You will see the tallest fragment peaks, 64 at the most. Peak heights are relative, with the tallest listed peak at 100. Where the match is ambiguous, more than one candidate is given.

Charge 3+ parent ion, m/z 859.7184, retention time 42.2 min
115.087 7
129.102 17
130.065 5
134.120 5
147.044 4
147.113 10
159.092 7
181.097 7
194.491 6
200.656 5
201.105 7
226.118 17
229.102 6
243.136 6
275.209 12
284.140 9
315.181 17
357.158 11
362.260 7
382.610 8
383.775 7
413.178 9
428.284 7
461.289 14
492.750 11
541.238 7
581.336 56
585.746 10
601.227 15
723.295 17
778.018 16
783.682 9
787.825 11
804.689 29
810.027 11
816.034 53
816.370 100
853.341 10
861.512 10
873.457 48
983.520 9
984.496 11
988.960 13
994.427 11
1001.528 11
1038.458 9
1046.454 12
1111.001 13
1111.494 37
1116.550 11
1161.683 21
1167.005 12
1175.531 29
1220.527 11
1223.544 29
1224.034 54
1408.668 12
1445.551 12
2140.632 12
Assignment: MPQEDERPADEYDQPWEWKK
Estimated confidence: secure
Intensity explained: 48% | Bonds covered: 13 of 19 | Observed mass: 2576.133 Da
Labelled peaks: 129.102: y(1)-H2O | 147.113: y(1) | 159.092: Imm-W | 201.105: a(2) | 229.102: b(2) | 275.209: y(2) | 357.158: b(3) | 461.289: y(3) | 492.750: y(7)-NH3^2 | 541.238: internal-QPWE | 601.227: b(5) | 783.682: y(18)^3 | 816.034: y(19)^3 | 816.370: y(19)^3 iso1 | 873.457: y(6) | 983.520: y(7)-H2O | 984.496: y(7)-NH3 | 988.960: y(15)^2 | 994.427: b(16)^2 | 1001.528: y(7) | 1046.454: y(16)^2 | 1111.001: y(17)^2 | 1116.550: y(8) | 1223.544: y(19)^2 | 1408.668: y(10)

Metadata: The sample was prepared from Homo sapiens. The proteins underwent trypsin digestion. The spectra were recorded with HCD fragmentation.